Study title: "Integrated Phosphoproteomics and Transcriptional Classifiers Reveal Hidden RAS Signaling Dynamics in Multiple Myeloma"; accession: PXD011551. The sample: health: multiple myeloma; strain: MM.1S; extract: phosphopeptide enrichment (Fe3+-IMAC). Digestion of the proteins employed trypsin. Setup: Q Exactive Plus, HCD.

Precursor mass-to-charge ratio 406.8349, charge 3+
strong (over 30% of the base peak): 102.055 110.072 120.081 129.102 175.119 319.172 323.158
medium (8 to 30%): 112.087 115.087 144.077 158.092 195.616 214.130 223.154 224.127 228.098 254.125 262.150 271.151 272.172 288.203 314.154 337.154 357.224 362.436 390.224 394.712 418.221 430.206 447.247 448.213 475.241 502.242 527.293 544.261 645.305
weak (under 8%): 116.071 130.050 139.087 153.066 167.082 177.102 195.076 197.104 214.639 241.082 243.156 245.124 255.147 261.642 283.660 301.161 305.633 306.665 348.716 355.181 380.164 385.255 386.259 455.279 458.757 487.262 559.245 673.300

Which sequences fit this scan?
1. GRGFGS(+79.97)EEGSR (firm)

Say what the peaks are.
imm E = 102.055, imm R-NH3 = 112.087, imm F = 120.081, y1-NH3 = 158.092, y1 = 175.119, b2-NH3 = 197.104, b2 = 214.130, a3 = 243.156, y2-NH3 = 245.124, b3-NH3 = 254.125, y2 = 262.150, b3 = 271.151, y3-H2O = 301.161, y3 = 319.172, b7-H3PO4++ = 337.154, a4 = 390.224, b4 = 418.221, y4-H2O = 430.206, a5 = 447.247, y4 = 448.213, b5 = 475.241, b6-H3PO4 = 544.261, y5-H2O = 559.245, b7-H3PO4 = 673.300

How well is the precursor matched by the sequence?
Calc. m/z 406.8348, error +0.2 ppm.